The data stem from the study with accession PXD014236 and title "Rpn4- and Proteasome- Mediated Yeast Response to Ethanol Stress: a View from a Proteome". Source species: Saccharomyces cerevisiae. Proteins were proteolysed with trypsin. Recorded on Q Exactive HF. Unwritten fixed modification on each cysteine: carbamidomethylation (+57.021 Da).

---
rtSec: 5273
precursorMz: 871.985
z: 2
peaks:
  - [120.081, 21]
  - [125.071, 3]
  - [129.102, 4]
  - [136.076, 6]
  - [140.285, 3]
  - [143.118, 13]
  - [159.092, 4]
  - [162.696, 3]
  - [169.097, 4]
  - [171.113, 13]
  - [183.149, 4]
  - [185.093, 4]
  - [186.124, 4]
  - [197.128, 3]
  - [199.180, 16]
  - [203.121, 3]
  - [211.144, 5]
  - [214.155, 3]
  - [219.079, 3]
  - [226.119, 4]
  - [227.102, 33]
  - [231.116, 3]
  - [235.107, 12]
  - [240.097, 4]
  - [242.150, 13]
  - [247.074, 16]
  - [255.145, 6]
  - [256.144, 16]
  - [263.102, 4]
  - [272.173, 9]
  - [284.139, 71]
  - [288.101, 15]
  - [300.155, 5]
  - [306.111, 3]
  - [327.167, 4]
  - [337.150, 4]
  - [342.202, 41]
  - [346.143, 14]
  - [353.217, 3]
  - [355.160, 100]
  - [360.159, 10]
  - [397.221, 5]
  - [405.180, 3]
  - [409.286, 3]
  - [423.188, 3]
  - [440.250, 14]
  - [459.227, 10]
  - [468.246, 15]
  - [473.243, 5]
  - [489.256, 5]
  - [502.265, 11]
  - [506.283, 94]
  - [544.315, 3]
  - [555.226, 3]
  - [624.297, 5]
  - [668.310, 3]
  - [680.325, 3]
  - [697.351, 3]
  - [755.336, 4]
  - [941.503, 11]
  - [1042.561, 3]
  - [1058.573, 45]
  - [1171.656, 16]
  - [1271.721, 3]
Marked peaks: y2 +PR at 272.173, y4 +PH at 506.283, y9 at 1058.573, y10 +I at 1171.656, b3 +ILD at 342.202, b4 +M at 473.243, y2-NH3 at 255.145, y4-NH3 at 489.256, a2 at 199.180, int DMV at 346.143, int LDM at 360.159, int LDMV at 459.227
First choice: ILDMVIPLINDPHPR
Match confidence: probable
Modifications: none
Molecular formula: C79H131N21O21S
Monoisotopic mass: 1741.9549 Da
Intensity explained: 35%
Bonds covered: 6 of 14
Protein match: Importin subunit beta-3 (PSE1, P32337)
Organism: Saccharomyces cerevisiae
Neutral mass: 1741.955 Da